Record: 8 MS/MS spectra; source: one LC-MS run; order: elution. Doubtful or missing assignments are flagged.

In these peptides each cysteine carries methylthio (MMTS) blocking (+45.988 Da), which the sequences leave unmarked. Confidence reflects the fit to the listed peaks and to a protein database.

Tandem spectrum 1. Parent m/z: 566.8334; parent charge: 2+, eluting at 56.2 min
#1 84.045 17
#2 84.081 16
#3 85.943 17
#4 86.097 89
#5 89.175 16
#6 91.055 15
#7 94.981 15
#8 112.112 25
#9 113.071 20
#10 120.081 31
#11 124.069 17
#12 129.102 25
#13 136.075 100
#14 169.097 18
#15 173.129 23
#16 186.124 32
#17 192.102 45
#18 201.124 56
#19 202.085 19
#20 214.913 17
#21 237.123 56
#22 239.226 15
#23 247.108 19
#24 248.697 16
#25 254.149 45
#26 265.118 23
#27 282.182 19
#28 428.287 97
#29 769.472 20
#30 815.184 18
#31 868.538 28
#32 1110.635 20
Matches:
  YTVDLIPALK, 0.90
Intensity explained: 60%
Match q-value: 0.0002
Precursor neutral mass: 1131.652 Da
Ions assigned:
#1 84.045 17 unassigned
#2 84.081 16 imm. K-NH3
#3 85.943 17 unassigned
#4 86.097 89 imm. L/I
#5 89.175 16 unassigned
#6 91.055 15 unassigned
#7 94.981 15 unassigned
#8 112.112 25 unassigned
#9 113.071 20 unassigned
#10 120.081 31 unassigned
#11 124.069 17 unassigned
#12 129.102 25 y1-H2O
#13 136.075 100 imm. Y
#14 169.097 18 PA internal
#15 173.129 23 TV-CO internal
#16 186.124 32 unassigned
#17 192.102 45 unassigned
#18 201.124 56 TV internal
#19 202.085 19 unassigned
#20 214.913 17 unassigned
#21 237.123 56 a2
#22 239.226 15 unassigned
#23 247.108 19 b2-H2O
#24 248.697 16 unassigned
#25 254.149 45 unassigned
#26 265.118 23 b2
#27 282.182 19 IPA internal
#28 428.287 97 y4
#29 769.472 20 y7
#30 815.184 18 unassigned
#31 868.538 28 y8
#32 1110.635 20 unassigned

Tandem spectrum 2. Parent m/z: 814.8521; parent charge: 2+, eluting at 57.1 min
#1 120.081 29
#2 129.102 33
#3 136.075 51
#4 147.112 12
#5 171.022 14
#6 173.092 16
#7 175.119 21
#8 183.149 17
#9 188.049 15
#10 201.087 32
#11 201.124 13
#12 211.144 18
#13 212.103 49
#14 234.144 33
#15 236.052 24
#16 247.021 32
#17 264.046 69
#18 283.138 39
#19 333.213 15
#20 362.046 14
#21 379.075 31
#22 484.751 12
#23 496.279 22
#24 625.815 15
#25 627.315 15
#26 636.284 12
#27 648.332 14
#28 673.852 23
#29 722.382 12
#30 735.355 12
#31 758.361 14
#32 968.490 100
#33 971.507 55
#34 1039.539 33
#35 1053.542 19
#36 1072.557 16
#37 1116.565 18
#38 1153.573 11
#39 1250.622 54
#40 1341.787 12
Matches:
  NCDPNAPLMMYVSK, 0.99
Intensity explained: 70%
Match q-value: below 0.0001
Precursor neutral mass: 1627.690 Da
Ions assigned:
#1 120.081 29 unassigned
#2 129.102 33 y1-H2O
#3 136.075 51 imm. Y
#4 147.112 12 y1
#5 171.022 14 unassigned
#6 173.092 16 unassigned
#7 175.119 21 unassigned
#8 183.149 17 PL-CO internal
#9 188.049 15 unassigned
#10 201.087 32 unassigned
#11 201.124 13 unassigned
#12 211.144 18 PL internal
#13 212.103 49 PN internal
#14 234.144 33 y2
#15 236.052 24 a2
#16 247.021 32 b2-NH3
#17 264.046 69 b2
#18 283.138 39 PNA internal
#19 333.213 15 y3
#20 362.046 14 b3-NH3
#21 379.075 31 b3
#22 484.751 12 y8++
#23 496.279 22 y4
#24 625.815 15 y11++
#25 627.315 15 y5
#26 636.284 12 PLMMY internal
#27 648.332 14 unassigned
#28 673.852 23 unassigned
#29 722.382 12 unassigned
#30 735.355 12 PLMMYV internal
#31 758.361 14 y6
#32 968.490 100 y8
#33 971.507 55 unassigned
#34 1039.539 33 y9
#35 1053.542 19 unassigned
#36 1072.557 16 unassigned
#37 1116.565 18 unassigned
#38 1153.573 11 y10
#39 1250.622 54 y11
#40 1341.787 12 unassigned

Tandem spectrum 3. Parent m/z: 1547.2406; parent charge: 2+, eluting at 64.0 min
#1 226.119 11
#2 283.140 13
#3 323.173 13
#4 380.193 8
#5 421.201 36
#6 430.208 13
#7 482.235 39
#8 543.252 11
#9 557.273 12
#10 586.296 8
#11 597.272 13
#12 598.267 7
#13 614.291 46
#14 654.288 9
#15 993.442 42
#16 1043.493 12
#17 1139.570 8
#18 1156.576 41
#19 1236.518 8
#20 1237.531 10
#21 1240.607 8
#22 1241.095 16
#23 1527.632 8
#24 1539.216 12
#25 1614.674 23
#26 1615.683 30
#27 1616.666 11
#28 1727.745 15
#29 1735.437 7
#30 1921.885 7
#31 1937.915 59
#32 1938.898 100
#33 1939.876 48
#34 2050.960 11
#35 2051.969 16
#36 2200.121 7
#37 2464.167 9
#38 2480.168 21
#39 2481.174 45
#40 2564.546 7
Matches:
  GPPQYAPGQFIPIISYQNEPNQGDGSYR, 0.90
Intensity explained: 67%
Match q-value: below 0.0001
Precursor neutral mass: 3092.467 Da
Ions assigned:
#1 226.119 11 PQ internal
#2 283.140 13 PGQ internal
#3 323.173 13 PPQ internal
#4 380.193 8 b4
#5 421.201 36 unassigned
#6 430.208 13 PGQF internal
#7 482.235 39 y4
#8 543.252 11 b5
#9 557.273 12 PPQYA internal
#10 586.296 8 a6
#11 597.272 13 y5
#12 598.267 7 unassigned
#13 614.291 46 b6
#14 654.288 9 y6
#15 993.442 42 y9
#16 1043.493 12 b10
#17 1139.570 8 b11-NH3
#18 1156.576 41 b11
#19 1236.518 8 y11
#20 1237.531 10 y11 iso1
#21 1240.607 8 y22++
#22 1241.095 16 unassigned
#23 1527.632 8 y13
#24 1539.216 12 unassigned
#25 1614.674 23 y14
#26 1615.683 30 y14 iso1
#27 1616.666 11 unassigned
#28 1727.745 15 y15
#29 1735.437 7 unassigned
#30 1921.885 7 unassigned
#31 1937.915 59 y17
#32 1938.898 100 unassigned
#33 1939.876 48 unassigned
#34 2050.960 11 y18
#35 2051.969 16 y18 iso1
#36 2200.121 7 unassigned
#37 2464.167 9 unassigned
#38 2480.168 21 y22
#39 2481.174 45 y22 iso1
#40 2564.546 7 unassigned

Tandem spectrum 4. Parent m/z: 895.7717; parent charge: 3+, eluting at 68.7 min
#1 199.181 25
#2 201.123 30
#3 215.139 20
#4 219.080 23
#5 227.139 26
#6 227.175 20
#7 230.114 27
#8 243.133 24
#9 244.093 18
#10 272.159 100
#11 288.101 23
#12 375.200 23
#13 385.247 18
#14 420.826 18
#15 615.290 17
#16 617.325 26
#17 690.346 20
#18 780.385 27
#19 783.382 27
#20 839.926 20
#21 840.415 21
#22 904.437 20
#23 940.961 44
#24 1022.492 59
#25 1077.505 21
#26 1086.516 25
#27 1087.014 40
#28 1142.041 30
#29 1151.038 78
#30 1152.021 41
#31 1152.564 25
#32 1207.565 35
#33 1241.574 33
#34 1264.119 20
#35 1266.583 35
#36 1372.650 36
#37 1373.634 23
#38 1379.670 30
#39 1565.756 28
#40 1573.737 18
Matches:
  SALLEQYSDIWLDKQDYLEAER, 0.99
Intensity explained: 68%
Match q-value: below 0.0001
Precursor neutral mass: 2684.293 Da
Ions assigned:
#1 199.181 25 LL-CO internal
#2 201.123 30 unassigned
#3 215.139 20 LE-CO internal
#4 219.080 23 unassigned
#5 227.139 26 unassigned
#6 227.175 20 LL internal
#7 230.114 27 unassigned
#8 243.133 24 LE internal
#9 244.093 18 QD internal
#10 272.159 100 b3
#11 288.101 23 unassigned
#12 375.200 23 y3
#13 385.247 18 b4
#14 420.826 18 unassigned
#15 615.290 17 unassigned
#16 617.325 26 y5
#17 690.346 20 y11++
#18 780.385 27 y6
#19 783.382 27 y12++
#20 839.926 20 y13++
#21 840.415 21 unassigned
#22 904.437 20 unassigned
#23 940.961 44 y15++
#24 1022.492 59 y16++
#25 1077.505 21 y17-H2O++
#26 1086.516 25 y17++
#27 1087.014 40 y17++ iso1
#28 1142.041 30 y18-H2O++
#29 1151.038 78 y18++
#30 1152.021 41 unassigned
#31 1152.564 25 unassigned
#32 1207.565 35 y19++
#33 1241.574 33 unassigned
#34 1264.119 20 y20++
#35 1266.583 35 y10
#36 1372.650 36 unassigned
#37 1373.634 23 unassigned
#38 1379.670 30 y11
#39 1565.756 28 y12
#40 1573.737 18 unassigned

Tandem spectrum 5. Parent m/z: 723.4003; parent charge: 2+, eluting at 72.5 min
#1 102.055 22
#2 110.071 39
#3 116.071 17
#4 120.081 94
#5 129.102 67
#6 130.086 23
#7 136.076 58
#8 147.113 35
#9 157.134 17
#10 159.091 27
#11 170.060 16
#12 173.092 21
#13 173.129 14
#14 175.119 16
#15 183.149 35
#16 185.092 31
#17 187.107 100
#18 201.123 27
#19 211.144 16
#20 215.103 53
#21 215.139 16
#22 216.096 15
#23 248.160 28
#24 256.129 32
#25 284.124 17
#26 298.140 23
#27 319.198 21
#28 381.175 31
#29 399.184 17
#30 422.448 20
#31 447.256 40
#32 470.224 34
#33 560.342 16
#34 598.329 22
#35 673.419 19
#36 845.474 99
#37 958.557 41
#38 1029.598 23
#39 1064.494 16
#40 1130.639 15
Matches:
  DVTTALGDLIQATK, 0.99
Intensity explained: 56%
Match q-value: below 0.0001
Precursor neutral mass: 1444.786 Da
Ions assigned:
#1 102.055 22 unassigned
#2 110.071 39 unassigned
#3 116.071 17 unassigned
#4 120.081 94 unassigned
#5 129.102 67 y1-H2O
#6 130.086 23 y1-NH3
#7 136.076 58 unassigned
#8 147.113 35 y1
#9 157.134 17 unassigned
#10 159.091 27 unassigned
#11 170.060 16 unassigned
#12 173.092 21 TA internal
#13 173.129 14 VT-CO internal
#14 175.119 16 unassigned
#15 183.149 35 unassigned
#16 185.092 31 unassigned
#17 187.107 100 a2
#18 201.123 27 VT internal
#19 211.144 16 unassigned
#20 215.103 53 b2
#21 215.139 16 unassigned
#22 216.096 15 unassigned
#23 248.160 28 y2
#24 256.129 32 unassigned
#25 284.124 17 unassigned
#26 298.140 23 b3-H2O
#27 319.198 21 y3
#28 381.175 31 unassigned
#29 399.184 17 b4-H2O
#30 422.448 20 unassigned
#31 447.256 40 y4
#32 470.224 34 b5-H2O
#33 560.342 16 y5
#34 598.329 22 unassigned
#35 673.419 19 y6
#36 845.474 99 y8
#37 958.557 41 y9
#38 1029.598 23 y10
#39 1064.494 16 unassigned
#40 1130.639 15 y11

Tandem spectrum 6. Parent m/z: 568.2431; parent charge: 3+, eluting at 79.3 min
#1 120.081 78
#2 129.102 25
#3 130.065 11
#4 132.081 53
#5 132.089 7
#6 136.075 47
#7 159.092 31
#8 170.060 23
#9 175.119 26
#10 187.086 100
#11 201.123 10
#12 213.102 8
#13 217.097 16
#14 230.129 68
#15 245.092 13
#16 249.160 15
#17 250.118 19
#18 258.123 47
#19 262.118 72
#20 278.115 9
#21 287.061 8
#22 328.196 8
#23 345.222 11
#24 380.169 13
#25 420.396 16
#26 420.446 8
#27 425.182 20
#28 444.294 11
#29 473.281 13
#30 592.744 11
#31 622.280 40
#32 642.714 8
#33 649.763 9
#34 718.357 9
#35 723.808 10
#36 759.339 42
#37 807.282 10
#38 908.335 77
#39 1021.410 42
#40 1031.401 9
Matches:
  AWFNYLCHCQGIR, 0.99
Intensity explained: 63%
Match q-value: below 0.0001
Precursor neutral mass: 1701.707 Da
Ions assigned:
#1 120.081 78 imm. F
#2 129.102 25 unassigned
#3 130.065 11 unassigned
#4 132.081 53 unassigned
#5 132.089 7 unassigned
#6 136.075 47 imm. Y
#7 159.092 31 imm. W
#8 170.060 23 unassigned
#9 175.119 26 y1
#10 187.086 100 unassigned
#11 201.123 10 unassigned
#12 213.102 8 unassigned
#13 217.097 16 unassigned
#14 230.129 68 a2
#15 245.092 13 unassigned
#16 249.160 15 unassigned
#17 250.118 19 unassigned
#18 258.123 47 b2
#19 262.118 72 FN internal
#20 278.115 9 unassigned
#21 287.061 8 CH internal
#22 328.196 8 y3-NH3
#23 345.222 11 y3
#24 380.169 13 y6++
#25 420.396 16 unassigned
#26 420.446 8 unassigned
#27 425.182 20 FNY internal
#28 444.294 11 unassigned
#29 473.281 13 y4
#30 592.744 11 y9++
#31 622.280 40 y5
#32 642.714 8 unassigned
#33 649.763 9 y10++
#34 718.357 9 unassigned
#35 723.808 10 unassigned
#36 759.339 42 y6
#37 807.282 10 unassigned
#38 908.335 77 y7
#39 1021.410 42 y8
#40 1031.401 9 unassigned

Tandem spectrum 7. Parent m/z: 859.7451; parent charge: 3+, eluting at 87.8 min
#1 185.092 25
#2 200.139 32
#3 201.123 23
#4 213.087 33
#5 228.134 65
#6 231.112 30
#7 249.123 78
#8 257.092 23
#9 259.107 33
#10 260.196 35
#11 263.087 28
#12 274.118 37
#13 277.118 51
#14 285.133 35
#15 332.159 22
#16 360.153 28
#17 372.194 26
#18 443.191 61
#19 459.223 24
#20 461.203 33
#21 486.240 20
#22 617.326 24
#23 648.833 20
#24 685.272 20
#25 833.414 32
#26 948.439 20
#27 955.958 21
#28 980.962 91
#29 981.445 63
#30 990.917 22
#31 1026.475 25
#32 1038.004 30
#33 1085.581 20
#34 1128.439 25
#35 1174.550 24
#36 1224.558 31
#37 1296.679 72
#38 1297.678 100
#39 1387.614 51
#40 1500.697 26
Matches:
  EFLNLPDFTIYFEDHSFSDIK, 0.90
Intensity explained: 33%
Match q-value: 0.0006
Precursor neutral mass: 2576.213 Da
Ions assigned:
#1 185.092 25 unassigned
#2 200.139 32 unassigned
#3 201.123 23 unassigned
#4 213.087 33 unassigned
#5 228.134 65 unassigned
#6 231.112 30 unassigned
#7 249.123 78 a2
#8 257.092 23 unassigned
#9 259.107 33 b2-H2O
#10 260.196 35 y2
#11 263.087 28 unassigned
#12 274.118 37 unassigned
#13 277.118 51 b2
#14 285.133 35 unassigned
#15 332.159 22 unassigned
#16 360.153 28 PDF internal
#17 372.194 26 b3-H2O
#18 443.191 61 unassigned
#19 459.223 24 unassigned
#20 461.203 33 PDFT internal
#21 486.240 20 b4-H2O
#22 617.326 24 b5
#23 648.833 20 unassigned
#24 685.272 20 unassigned
#25 833.414 32 y7
#26 948.439 20 y8
#27 955.958 21 unassigned
#28 980.962 91 unassigned
#29 981.445 63 unassigned
#30 990.917 22 unassigned
#31 1026.475 25 unassigned
#32 1038.004 30 unassigned
#33 1085.581 20 unassigned
#34 1128.439 25 unassigned
#35 1174.550 24 unassigned
#36 1224.558 31 y10
#37 1296.679 72 unassigned
#38 1297.678 100 unassigned
#39 1387.614 51 y11
#40 1500.697 26 y12

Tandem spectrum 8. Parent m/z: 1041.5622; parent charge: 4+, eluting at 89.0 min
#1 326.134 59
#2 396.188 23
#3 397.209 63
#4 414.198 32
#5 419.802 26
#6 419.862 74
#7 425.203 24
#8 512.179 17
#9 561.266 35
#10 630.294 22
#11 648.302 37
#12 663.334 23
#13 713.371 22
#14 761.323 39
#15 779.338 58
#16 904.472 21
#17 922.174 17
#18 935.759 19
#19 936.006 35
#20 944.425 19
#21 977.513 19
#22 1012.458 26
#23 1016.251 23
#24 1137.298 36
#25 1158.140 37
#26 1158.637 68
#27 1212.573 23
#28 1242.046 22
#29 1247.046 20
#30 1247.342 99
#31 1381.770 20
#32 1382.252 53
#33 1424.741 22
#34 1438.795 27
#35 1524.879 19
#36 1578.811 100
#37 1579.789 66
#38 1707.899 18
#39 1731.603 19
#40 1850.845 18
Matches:
  [Gln->pyro-Glu]-QVDVPSFSGAFGILPNHVPTLAILKPGVITVYETEGASQK, 0.60
Precursor neutral mass: 4162.220 Da
Ions assigned:
#1 326.134 59 b3
#2 396.188 23 unassigned
#3 397.209 63 a4
#4 414.198 32 unassigned
#5 419.802 26 unassigned
#6 419.862 74 unassigned
#7 425.203 24 b4
#8 512.179 17 unassigned
#9 561.266 35 unassigned
#10 630.294 22 unassigned
#11 648.302 37 unassigned
#12 663.334 23 y12++
#13 713.371 22 unassigned
#14 761.323 39 unassigned
#15 779.338 58 unassigned
#16 904.472 21 unassigned
#17 922.174 17 unassigned
#18 935.759 19 unassigned
#19 936.006 35 unassigned
#20 944.425 19 unassigned
#21 977.513 19 unassigned
#22 1012.458 26 y9
#23 1016.251 23 unassigned
#24 1137.298 36 unassigned
#25 1158.140 37 y22++
#26 1158.637 68 y22++ iso1
#27 1212.573 23 y11
#28 1242.046 22 unassigned
#29 1247.046 20 unassigned
#30 1247.342 99 unassigned
#31 1381.770 20 y26++
#32 1382.252 53 unassigned
#33 1424.741 22 y13
#34 1438.795 27 unassigned
#35 1524.879 19 unassigned
#36 1578.811 100 y15
#37 1579.789 66 unassigned
#38 1707.899 18 unassigned
#39 1731.603 19 unassigned
#40 1850.845 18 unassigned

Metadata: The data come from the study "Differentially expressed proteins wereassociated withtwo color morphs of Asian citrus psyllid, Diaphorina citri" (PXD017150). Species of origin: Diaphorina citri. The study compares protein profiles of blue and non-blue (gray and yellow) color morphs of the Asian citrus psyllid, which differ in flight capacity and in how efficiently they transmit the Huanglongbing-associated bacterium. It also asks how infection with that bacterium changes the abundance of immunity-related proteins in each morph. Protease for the digest: trypsin. Source instrument: Q Exactive.